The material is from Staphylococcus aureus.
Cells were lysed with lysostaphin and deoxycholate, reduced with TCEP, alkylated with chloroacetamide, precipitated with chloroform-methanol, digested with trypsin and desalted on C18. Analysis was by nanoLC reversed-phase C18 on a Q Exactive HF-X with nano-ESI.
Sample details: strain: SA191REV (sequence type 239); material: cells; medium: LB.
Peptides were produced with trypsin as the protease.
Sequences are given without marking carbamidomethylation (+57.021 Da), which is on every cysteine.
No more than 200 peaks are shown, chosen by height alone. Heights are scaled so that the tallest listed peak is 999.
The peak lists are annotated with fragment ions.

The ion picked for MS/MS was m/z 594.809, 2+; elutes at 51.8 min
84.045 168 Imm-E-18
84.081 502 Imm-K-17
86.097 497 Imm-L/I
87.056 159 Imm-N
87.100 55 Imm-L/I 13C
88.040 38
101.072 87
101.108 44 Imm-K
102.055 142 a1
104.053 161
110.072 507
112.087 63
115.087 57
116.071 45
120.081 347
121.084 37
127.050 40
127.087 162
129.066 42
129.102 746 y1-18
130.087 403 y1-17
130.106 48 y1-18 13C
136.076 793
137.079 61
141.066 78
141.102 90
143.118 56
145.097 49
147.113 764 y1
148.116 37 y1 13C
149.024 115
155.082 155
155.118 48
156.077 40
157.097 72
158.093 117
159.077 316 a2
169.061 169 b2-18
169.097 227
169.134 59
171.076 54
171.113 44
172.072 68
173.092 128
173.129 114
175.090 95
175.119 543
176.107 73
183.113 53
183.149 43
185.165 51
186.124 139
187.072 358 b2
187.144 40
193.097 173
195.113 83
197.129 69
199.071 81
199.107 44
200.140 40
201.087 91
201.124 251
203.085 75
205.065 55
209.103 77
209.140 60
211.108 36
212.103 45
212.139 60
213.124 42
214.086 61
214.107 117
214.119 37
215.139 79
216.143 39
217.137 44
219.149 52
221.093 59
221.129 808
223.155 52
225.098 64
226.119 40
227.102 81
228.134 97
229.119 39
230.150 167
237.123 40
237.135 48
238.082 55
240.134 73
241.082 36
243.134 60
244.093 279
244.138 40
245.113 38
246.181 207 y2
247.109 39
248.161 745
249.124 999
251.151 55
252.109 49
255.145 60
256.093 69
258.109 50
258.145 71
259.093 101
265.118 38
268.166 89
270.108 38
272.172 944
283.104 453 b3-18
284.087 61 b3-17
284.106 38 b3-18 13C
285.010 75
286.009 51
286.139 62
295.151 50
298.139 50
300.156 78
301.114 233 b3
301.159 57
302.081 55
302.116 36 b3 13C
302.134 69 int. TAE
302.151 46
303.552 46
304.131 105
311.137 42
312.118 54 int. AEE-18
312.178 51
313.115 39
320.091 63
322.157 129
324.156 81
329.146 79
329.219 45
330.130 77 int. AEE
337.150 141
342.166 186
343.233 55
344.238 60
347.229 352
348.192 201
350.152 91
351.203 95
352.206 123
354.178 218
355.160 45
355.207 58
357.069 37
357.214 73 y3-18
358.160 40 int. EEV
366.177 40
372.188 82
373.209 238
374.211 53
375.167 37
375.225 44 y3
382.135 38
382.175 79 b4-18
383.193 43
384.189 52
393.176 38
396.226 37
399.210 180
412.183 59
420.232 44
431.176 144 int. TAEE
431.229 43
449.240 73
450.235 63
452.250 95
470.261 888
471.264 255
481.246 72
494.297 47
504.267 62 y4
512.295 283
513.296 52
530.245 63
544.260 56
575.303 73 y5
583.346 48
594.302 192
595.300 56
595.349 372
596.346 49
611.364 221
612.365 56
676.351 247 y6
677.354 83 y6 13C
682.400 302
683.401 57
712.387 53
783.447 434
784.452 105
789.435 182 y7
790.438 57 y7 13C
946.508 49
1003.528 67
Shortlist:
1. EGNVITAEEVK (99%)
PTMs: none; Theoretical neutral mass: 1187.6034 Da; Intensity explained: 25%; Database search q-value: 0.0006; Observed mass: 1187.603 Da